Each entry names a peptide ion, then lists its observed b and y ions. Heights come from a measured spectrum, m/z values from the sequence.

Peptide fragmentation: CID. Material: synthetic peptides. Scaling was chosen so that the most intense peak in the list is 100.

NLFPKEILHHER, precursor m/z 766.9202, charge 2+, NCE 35
579.823 100% <y9++>
1158.638 86% <y9>
653.357 66% <y10++>
578.279 26% <y4>
933.490 22% <y7>
691.363 19% <y5>
375.203 18% <b3>
441.220 15% <y3>
804.448 13% <y6>
709.899 12% <y11++>
531.296 8% <y8++>
729.393 8% <b6>
1092.620 7% <b9>
955.561 6% <b8>
1305.706 6% <y10>
1061.585 5% <y8>
1358.722 5% <b11>
679.864 4% <b11++>
842.477 4% <b7>
304.162 3% <y2>
1229.679 3% <b10>
228.134 2% <b2>
467.249 2% <y7++>
615.343 2% <b10++>
365.200 1% <b6++>
421.742 1% <b7++>

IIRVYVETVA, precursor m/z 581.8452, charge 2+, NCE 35
537.321 100% <b9++>
487.787 21% <b8++>
974.567 13% <b8>
744.477 7% <b6>
873.519 7% <b7>
419.214 3% <y4>
518.282 3% <y5>
383.277 2% <b3>
482.345 2% <b4>
525.303 2% <y9++>
645.408 2% <b5>

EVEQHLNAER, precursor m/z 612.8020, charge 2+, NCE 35
489.242 100% <y4>
739.385 66% <y6>
498.746 56% <y8++>
548.281 44% <y9++>
602.326 41% <y5>
425.706 38% <b7++>
867.443 38% <y7>
736.362 25% <b6>
996.486 25% <y8>
375.199 16% <y3>
461.225 16% <b8++>
1050.485 16% <b9>
358.161 12% <b3>
370.196 12% <y6++>
434.225 12% <y7++>
486.219 12% <b4>
623.278 12% <b5>
304.162 9% <y2>
312.143 9% <b5++>
850.405 9% <b7>
175.119 6% <y1>
525.746 6% <b9++>
921.442 6% <b8>
1095.554 6% <y9>
229.118 3% <b2>

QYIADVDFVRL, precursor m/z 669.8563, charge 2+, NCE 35
604.309 100% <b10++>
649.367 100% <y5>
934.499 68% <y8>
863.462 64% <y7>
748.435 52% <y6>
1047.583 48% <y9>
288.203 44% <y2>
605.827 40% <y10++>
534.340 36% <y4>
387.271 24% <y3>
405.213 24% <b3>
524.295 24% <y9++>
591.277 20% <b5>
292.129 16% <b2>
476.250 8% <b4>
690.346 8% <b6>
805.373 8% <b7>
1051.510 8% <b9>
952.441 4% <b8>

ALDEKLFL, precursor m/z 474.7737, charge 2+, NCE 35
764.419 100% <y6>
817.445 34% <b7>
185.128 23% <b2>
279.170 14% <y2>
409.226 11% <b7++>
670.377 11% <b6>
649.392 9% <y5>
439.255 7% <y7++>
300.155 6% <b3>
382.713 4% <y6++>
429.198 3% <b4>
520.349 3% <y4>
557.293 3% <b5>
392.254 1% <y3>

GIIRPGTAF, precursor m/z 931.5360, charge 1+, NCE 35
440.298 100% <b4>
492.245 95% <y5>
766.457 69% <b8>
648.346 13% <y6>
761.430 13% <y7>
695.420 9% <b7>
395.193 4% <y4>
537.351 4% <b5>
594.372 4% <b6>
338.171 3% <y3>
874.515 3% <y8>
284.197 2% <b3>

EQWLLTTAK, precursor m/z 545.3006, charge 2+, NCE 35
420.245 100% <y4>
533.329 71% <y5>
832.493 31% <y7>
646.413 27% <y6>
480.779 19% <y8++>
319.198 15% <y3>
416.750 10% <y7++>
960.551 7% <y8>
258.108 5% <b2>
444.188 5% <b3>
670.356 5% <b5>
557.272 4% <b4>
771.404 4% <b6>
943.488 4% <b8>
218.150 2% <y2>
872.451 1% <b7>

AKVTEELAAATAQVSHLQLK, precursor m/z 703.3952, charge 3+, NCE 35
955.023 100% <y18++>
905.489 63% <y17++>
725.430 15% <y6>
790.444 15% <y15++>
854.965 14% <y16++>
669.380 10% <y13++>
824.499 7% <y7>
981.536 7% <b19++>
952.557 6% <y8>
299.208 5% <b3>
501.340 5% <y4>
638.398 5% <y5>
598.343 4% <y11++>
633.862 4% <y12++>
642.843 4% <b13++>
692.378 4% <b14++>
771.425 4% <b7>
924.994 4% <b18++>
1023.595 4% <y9>
1124.642 4% <y10>
512.301 3% <y9++>
529.298 3% <b5>
562.825 3% <y10++>
658.341 3% <b6>
842.462 3% <b8>
860.965 3% <b17++>
913.499 3% <b9>
984.536 3% <b10>
200.139 2% <b2>
260.197 2% <y2>
388.255 2% <y3>
400.255 2% <b4>
476.782 2% <y8++>
492.772 2% <b10++>
804.423 2% <b16++>
1085.584 2% <b11>
1195.679 2% <y11>
457.253 1% <b9++>
1266.716 1% <y12>

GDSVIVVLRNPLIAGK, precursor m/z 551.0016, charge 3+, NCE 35
646.924 100% <y12++>
590.382 60% <y11++>
470.285 37% <b9++>
712.435 28% <y7>
739.974 20% <y14++>
696.458 18% <y13++>
491.314 15% <y9++>
540.848 12% <y10++>
434.772 9% <y8++>
472.240 6% <b5>
598.392 6% <y6>
359.156 4% <b4>
527.306 4% <b10++>
299.700 3% <y6++>
670.377 3% <b7>
388.255 2% <y4>
571.309 2% <b6>
783.461 2% <b8>
173.056 1% <b2>
260.088 1% <b3>
632.375 1% <b12++>

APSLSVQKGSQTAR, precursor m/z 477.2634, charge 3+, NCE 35
631.347 100% <y12++>
531.289 54% <y10++>
487.773 10% <y9++>
587.831 10% <y11++>
679.873 10% <y13++>
619.316 6% <y6>
169.097 4% <b2>
369.213 4% <b4>
438.238 3% <y8++>
238.135 2% <y4++>
256.129 2% <b3>
347.204 2% <y3>
374.209 2% <y7++>
456.245 2% <b5>
562.294 1% <y5>
683.372 1% <b7>
747.411 1% <y7>

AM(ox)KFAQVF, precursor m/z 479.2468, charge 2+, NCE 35
396.707 100% <b7++>
792.407 42% <b7>
693.339 40% <b6>
265.155 24% <y2>
739.414 24% <y6>
166.086 22% <y1>
347.175 18% <b3>
565.280 13% <b5>
219.080 11% <b2>
393.213 8% <y3>
443.728 7% <y7++>
611.319 7% <y5>
494.243 5% <b4>
464.250 3% <y4>

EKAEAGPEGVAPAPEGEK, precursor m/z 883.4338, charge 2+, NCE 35
727.362 100% <y7>
798.399 81% <y8>
1237.606 63% <y13>
559.272 57% <y5>
1180.584 48% <y12>
954.489 38% <y10>
1308.643 35% <y14>
1039.505 32% <b11>
1207.595 32% <b13>
968.468 29% <b10>
812.378 25% <b8>
810.381 21% <b17++>
630.309 13% <y6>
333.177 11% <y3>
1508.723 11% <y16>
1437.686 10% <y15>
719.346 9% <y15++>
818.912 9% <y17++>
897.468 9% <y9>
1433.691 8% <b15>
754.865 7% <y16++>
329.182 6% <b3>
458.225 6% <b4>
586.283 6% <b6>
529.262 5% <b5>
542.269 4% <y11++>
652.828 4% <b14++>
654.825 4% <y14++>
1619.755 4% <b17>
462.219 3% <y4>
604.301 3% <b13++>
683.336 3% <b7>
1083.532 3% <y11>
258.145 2% <b2>
619.307 2% <y13++>
717.349 2% <b15++>
869.400 2% <b9>
1136.558 2% <b12>
590.796 1% <y12++>

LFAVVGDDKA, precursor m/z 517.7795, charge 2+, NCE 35
587.355 100% <b6>
261.160 88% <b2>
505.225 50% <y5>
774.399 50% <y8>
604.294 38% <y6>
431.265 31% <b4>
702.382 31% <b7>
332.197 19% <b3>
530.334 19% <b5>
703.362 19% <y7>
473.256 6% <b9++>